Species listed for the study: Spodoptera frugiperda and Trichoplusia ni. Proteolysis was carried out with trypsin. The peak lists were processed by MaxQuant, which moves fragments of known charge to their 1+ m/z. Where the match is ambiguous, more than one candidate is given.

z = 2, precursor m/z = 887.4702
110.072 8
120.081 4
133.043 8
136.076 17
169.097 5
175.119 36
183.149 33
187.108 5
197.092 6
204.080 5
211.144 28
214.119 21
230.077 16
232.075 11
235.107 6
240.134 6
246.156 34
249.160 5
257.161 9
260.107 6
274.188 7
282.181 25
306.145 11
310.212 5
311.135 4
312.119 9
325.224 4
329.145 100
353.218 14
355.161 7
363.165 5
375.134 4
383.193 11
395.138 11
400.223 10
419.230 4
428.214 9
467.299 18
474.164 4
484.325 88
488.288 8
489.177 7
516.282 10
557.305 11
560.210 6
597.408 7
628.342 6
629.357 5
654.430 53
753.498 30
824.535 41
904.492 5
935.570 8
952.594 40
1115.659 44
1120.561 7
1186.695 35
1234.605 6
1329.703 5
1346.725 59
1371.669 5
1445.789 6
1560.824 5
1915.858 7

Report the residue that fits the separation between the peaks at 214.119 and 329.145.
The match is aspartate (D): gap 115.026, residue mass 115.027.

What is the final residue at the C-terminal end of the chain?
Arginine [R].

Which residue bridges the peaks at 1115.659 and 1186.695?
The residue matching the gap of 71.036 is alanine (A), residue mass 71.037.

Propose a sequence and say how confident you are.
{"VNDVC(cam)AYQAVGIPIVR": 0.99}

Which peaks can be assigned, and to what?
[(133.043, "C(cam) immonium"), (136.076, "Y immonium"), (175.119, "y1"), (183.149, "int(IP-CO)"), (197.092, "b2-NH3"), (204.080, "int(C(cam)A-CO)"), (211.144, "int(IP)"), (214.119, "b2"), (230.077, "int(ND)"), (232.075, "int(C(cam)A)"), (235.107, "int(AY)"), (257.161, "y2-NH3"), (260.107, "int(VC(cam))"), (274.188, "y2"), (310.212, "int(PIV)"), (311.135, "b3-H2O"), (312.119, "b3-NH3"), (329.145, "b3"), (363.165, "int(AYQ)"), (375.134, "int(DVC(cam))"), (395.138, "int(C(cam)AY)"), (428.214, "b4"), (467.299, "y4-NH3"), (484.325, "y4"), (489.177, "int(NDVC(cam))"), (597.408, "y5"), (654.430, "y6"), (753.498, "y7"), (824.535, "y8"), (935.570, "y9-NH3"), (952.594, "y9"), (1115.659, "y10"), (1186.695, "y11"), (1329.703, "y12-NH3"), (1346.725, "y12"), (1445.789, "y13"), (1560.824, "y14")]

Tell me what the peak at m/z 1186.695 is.
You are looking at y11 at m/z 1186.695, which corresponds to the last 11 residues (AYQAVGIPIVR), charge 1+.